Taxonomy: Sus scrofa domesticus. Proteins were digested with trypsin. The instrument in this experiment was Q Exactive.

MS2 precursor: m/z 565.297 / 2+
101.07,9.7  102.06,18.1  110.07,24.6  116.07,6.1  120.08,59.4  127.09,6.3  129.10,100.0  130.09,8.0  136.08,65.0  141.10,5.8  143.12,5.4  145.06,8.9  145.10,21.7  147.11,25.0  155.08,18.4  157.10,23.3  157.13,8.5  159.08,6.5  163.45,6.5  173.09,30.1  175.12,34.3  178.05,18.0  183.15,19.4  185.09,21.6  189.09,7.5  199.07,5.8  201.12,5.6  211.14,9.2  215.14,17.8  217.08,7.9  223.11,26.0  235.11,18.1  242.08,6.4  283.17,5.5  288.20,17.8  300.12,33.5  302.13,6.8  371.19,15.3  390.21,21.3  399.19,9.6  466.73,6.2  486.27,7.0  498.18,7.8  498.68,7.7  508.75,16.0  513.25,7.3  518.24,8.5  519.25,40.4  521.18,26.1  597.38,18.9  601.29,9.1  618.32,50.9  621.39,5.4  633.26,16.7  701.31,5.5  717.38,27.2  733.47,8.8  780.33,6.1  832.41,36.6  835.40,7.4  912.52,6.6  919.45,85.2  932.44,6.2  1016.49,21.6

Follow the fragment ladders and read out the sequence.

The 2+ precursor ion, m/z 565.297, has neutral mass 1128.579 Da.

y ladder (C-terminus first), start = water + proton (19.018):
y1 175.12: +156.10 = R
y(n) 390.21: +215.09 = a gap, perhaps N + T, or Q + S
y(n) 519.25: +129.04 = E
y(n) 618.32: +99.07 = V
y(n) 717.38: +99.06 = V
y(n) 832.41: +115.03 = D
y(n) 919.45: +87.04 = S
y(n) 1016.49: +97.04 = P
Subtracting the last y ion from MH+: 113.10 = L/I

Putting the steps together: LPSDVVE[215.09]R. This is not a full sequence. Any L could be I.

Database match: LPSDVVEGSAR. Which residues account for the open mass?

Gap 215.09 -> GSA (215.091)
Its calculated mass is 1128.578 Da, and the precursor gives 1128.579.

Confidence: 0.99
Annotated peaks: y1 (175.12), y4 (390.21), y5 (519.25), y6 (618.32), y7 (717.38), y8 (832.41), y9 (919.45), y10 (1016.49), y10 2+ (508.75), b2 (211.14), y6-NH3 (601.29), a2 (183.15), internal PSD (300.12), internal SDV (302.13), internal PSDV (399.19), Imm-E (102.06)